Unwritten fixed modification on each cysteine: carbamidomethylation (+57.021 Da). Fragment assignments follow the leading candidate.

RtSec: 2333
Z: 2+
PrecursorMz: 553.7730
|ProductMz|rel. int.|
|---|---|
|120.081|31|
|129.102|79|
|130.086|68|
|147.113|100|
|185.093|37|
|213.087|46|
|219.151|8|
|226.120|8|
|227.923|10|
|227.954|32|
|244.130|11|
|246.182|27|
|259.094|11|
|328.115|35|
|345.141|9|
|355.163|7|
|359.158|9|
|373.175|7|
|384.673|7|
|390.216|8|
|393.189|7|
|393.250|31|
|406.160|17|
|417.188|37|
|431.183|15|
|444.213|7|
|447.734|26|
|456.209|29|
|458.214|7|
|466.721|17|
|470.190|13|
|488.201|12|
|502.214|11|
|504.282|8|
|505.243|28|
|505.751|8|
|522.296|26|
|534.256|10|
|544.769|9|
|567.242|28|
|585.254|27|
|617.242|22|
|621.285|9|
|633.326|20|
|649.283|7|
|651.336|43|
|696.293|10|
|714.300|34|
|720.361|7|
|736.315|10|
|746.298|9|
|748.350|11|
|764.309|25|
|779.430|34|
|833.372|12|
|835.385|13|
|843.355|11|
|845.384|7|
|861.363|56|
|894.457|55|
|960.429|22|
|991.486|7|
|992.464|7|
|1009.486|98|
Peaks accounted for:
- y1+, 147.113
- y2+, 246.182
- y3+, 393.250
- y4+, 522.296
- y5+, 651.336
- y6+, 779.430
- y6++, 390.216
- y7+, 894.457
- y7++, 447.734
- y8+, 1009.486
- y8++, 505.243
- b2+, 213.087
- b3+, 328.115
- b4+, 456.209
- b5+, 585.254
- b6+, 714.300
- b7+, 861.363
- b7++, 431.183
- b8+, 960.429
- y1-H2O+, 129.102
- y1-NH3+, 130.086
- y4-H2O+, 504.282
- y5-H2O+, 633.326
- y8-NH3+, 992.464
- b5-H2O+, 567.242
- b7-H2O+, 843.355
- a2+, 185.093
- a7+, 833.372
- prec-H2O++, 544.769
- DK internal, 244.130
- EE internal, 259.094
- DKE-H2O internal, 355.163
- DDK internal, 359.158
- DKE internal, 373.175
- EEF internal, 406.160
- DDKE internal, 488.201
- DKEE internal, 502.214
- KEEF internal, 534.256
- Imm-F, 120.081
Sequences that fit:
#1 PDDKEEFVK - very strong
Mods: none; Molecular formula: C49H75N11O18; Error: +2.1 ppm; Intensity explained: 79%; Bond coverage: 8 of 8; Neutral mass: 1105.531 Da; Order not fixed by the main ion series: none

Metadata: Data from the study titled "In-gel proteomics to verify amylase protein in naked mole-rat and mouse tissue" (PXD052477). Organisms in this study: Mus musculus and Heterocephalus glaber. Sample conditions: extract: in-gel tryptic digest. The proteins underwent trypsin digestion. Fragmentation by HCD; spectra measured on Orbitrap Exploris 480.